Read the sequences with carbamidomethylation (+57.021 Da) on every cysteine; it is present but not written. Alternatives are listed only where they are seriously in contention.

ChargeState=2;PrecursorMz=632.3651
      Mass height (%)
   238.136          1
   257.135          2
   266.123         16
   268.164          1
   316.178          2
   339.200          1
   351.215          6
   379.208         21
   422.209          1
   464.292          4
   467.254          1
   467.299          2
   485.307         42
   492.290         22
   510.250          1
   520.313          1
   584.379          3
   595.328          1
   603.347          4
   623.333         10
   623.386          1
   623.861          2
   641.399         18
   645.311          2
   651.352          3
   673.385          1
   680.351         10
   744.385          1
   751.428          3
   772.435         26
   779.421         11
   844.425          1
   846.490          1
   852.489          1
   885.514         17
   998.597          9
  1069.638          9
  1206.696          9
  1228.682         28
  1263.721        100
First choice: GHALLMGVPGLAK
Confidence: confident, 99%
Mods: none; Calculated monoisotopic mass: 1262.7169 Da; Share of listed intensity explained: 84%; Cleavages seen: 9 of 12; From protein: ATPase associated with various cellular activities AAA_3 (Amuc_2119, B2UPQ0); Location: 52-64; Taxon: Akkermansia muciniphila; Order not fixed by the main ion series: P9-G10, L11-K13
Explained peaks: y_5 485.307; y_6 +V 584.379; y_7 +G 641.399; y_8 +M 772.435; y_9 +L 885.514; y_10 +L 998.597; y_11 +A 1069.638; y_12 +H 1206.696; b_3 +GHA 266.123; b_4 +L 379.208; b_5 +L 492.290; b_6 +M 623.333; b_7 +G 680.351; b_8 +V 779.421; b_10²⁺ +PG 467.254; a_4 351.215; a_8 751.428; parent 1263.721; internal PGL 268.164; internal PGLA 339.200

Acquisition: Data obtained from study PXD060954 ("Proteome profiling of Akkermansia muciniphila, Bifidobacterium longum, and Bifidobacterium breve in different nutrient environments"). The sample originates from Akkermansia muciniphila ATCC BAA-835. Experimental condition: strain: ATCC BAA-835; treatment: monoculture; medium: BHI base medium; material: cell pellet; time: 24 h. Protein cleavage by trypsin. The instrument was timsTOF Pro.